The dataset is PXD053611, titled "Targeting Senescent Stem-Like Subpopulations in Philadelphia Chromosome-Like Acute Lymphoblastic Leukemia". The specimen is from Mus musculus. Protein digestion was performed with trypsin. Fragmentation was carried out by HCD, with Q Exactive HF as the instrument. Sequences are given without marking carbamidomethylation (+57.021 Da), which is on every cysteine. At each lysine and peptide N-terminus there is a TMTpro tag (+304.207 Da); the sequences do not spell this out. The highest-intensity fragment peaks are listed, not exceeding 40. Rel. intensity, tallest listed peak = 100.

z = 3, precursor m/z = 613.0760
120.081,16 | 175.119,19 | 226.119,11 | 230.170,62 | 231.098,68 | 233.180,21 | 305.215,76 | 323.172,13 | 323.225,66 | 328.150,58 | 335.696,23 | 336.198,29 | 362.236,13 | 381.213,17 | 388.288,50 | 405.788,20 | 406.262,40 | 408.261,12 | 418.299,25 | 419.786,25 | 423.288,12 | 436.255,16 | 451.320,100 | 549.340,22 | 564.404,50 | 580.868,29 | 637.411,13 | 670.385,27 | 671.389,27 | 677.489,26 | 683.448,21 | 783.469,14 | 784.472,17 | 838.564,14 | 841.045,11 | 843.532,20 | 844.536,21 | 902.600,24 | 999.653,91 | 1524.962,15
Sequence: TKPPQLLK (very high)
Mods: only the fixed ones
Theoretical neutral mass: 1836.2018 Da
Error: +2.4 ppm
Intensity explained: 44%
Bonds covered: 6 of 7
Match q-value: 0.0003
Source protein: Midasin (Mdn1, A2ANY6)
Protein positions: 349-356
Organism: Mus musculus
Ion assignments:
y1 451.320
y6 999.653
whole tag 305.215
y2 564.404
b1 406.262
b5 2+ 580.868
y3 677.489
b2 2+ 419.786
y5 902.600
internal PPQLL 549.340
internal PPQL 436.255
b2 838.564
b6 2+ 637.411
internal PPQ 323.172